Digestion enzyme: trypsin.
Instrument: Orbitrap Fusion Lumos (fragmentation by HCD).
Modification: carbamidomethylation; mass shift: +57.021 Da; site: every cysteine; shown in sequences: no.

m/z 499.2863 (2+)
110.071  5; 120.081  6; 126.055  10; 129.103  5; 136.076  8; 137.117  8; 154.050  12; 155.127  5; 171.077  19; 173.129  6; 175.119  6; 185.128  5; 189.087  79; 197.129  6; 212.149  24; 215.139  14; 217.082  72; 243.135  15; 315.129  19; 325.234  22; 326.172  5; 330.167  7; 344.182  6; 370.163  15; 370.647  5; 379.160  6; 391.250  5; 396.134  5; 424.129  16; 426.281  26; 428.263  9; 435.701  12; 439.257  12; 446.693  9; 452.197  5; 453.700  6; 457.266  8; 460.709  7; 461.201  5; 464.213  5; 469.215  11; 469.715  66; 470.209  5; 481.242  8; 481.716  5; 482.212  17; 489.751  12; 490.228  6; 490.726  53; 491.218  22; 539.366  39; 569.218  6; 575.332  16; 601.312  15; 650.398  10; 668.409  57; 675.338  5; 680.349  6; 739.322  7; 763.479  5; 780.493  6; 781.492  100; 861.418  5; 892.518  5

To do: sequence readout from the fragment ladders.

The neutral mass calculated from the precursor m/z 499.2863 and charge 2+ is 996.558 Da.

y series read C-terminus first; origin at water plus a proton (19.018):
y1 155.127: +136.109 = K(+8.01)
y2 212.149: +57.022 = G
y3 325.234: +113.085 = L/I
y4 426.281: +101.047 = T
y5 539.366: +113.085 = L/I
y6 668.409: +129.043 = E
y7 781.492: +113.083 = L/I
Last y -> MH+ (whole peptide): 216.07 = perhaps D + T, or E + S (order unknown)

b series, read from the N-terminus, starting from a proton (1.007):
b2 217.082: +216.075 = perhaps D + T, or E + S (order unknown)
b3 330.167: +113.085 = L/I

The steps fix <gap 216.075>LELTLGK[Label:13C(6)15N(2)], where a mass stands for residues that they leave open. Each L may be isoleucine.

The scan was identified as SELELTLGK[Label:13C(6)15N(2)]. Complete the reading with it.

216.075 Da is SE, whose residues add up to 216.075.
The peptide's calculated mass is 996.558 Da.

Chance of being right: 99%
Peak identities: 781.492 = y7 | 189.087 = a2 | 217.082 = b2 | 668.409 = y6 | 539.366 = y5 | 426.281 = y4 | 212.149 = y2 | 325.234 = y3 | 243.135 = internal EL | 215.139 = internal LT | 650.398 = y6-H2O | 457.266 = internal LELT | 137.117 = y1-H2O | 330.167 = b3 | 197.129 = internal LT-H2O | 344.182 = internal ELT | 326.172 = internal ELT-H2O | 892.518 = y8-H2O | 763.479 = y7-H2O | 391.250 = y7 2+ | 155.127 = y1